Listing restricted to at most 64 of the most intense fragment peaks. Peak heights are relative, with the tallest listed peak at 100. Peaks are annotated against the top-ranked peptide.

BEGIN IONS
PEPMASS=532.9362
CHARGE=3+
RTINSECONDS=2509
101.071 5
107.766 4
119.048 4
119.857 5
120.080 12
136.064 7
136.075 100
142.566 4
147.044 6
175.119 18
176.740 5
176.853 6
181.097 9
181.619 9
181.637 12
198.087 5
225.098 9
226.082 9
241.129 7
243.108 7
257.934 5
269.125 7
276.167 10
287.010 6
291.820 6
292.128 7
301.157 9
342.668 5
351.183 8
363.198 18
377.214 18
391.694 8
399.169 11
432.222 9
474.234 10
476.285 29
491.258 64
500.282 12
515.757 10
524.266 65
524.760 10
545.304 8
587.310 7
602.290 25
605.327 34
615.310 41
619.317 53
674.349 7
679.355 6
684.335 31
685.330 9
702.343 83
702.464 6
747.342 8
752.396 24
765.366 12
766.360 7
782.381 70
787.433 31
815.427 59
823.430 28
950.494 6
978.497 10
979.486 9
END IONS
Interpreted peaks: 175.12 (y1), 276.17 (y2), 377.21 (y3), 491.26 (y4), 619.32 (y5), 782.38 (y6), 391.69 (y6^2), 500.28 (b4), 615.31 (b5), 702.34 (b6), 815.43 (b7), 978.50 (b8), 474.23 (y4-17), 602.29 (y5-17), 301.16 (y5-18^2), 241.13 (b2-17), 684.34 (b6-18), 342.67 (b6-18^2), 674.35 (a6), 787.43 (a7), 950.49 (a8), 243.11 (int QN), 292.13 (int YQ), 101.07 (imm Q), 136.08 (imm Y)
Matches:
#1 TRLEDSIYQNTTR (0.99)
PTMs: none | Elemental formula: C66H109N21O25 | Theoretical neutral mass: 1595.7903 Da | Precursor error: -2.2 ppm | Intensity explained: 61% | Backbone bonds with an ion: 9 of 12 | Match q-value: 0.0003 | Neutral mass: 1595.787 Da | Order taken from the database: T1-E4

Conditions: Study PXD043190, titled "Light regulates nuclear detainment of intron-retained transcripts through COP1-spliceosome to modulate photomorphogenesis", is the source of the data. The sample comes from Arabidopsis thaliana. Proteolysis: trypsin. Fragmentation was carried out by HCD, with Orbitrap Fusion as the instrument.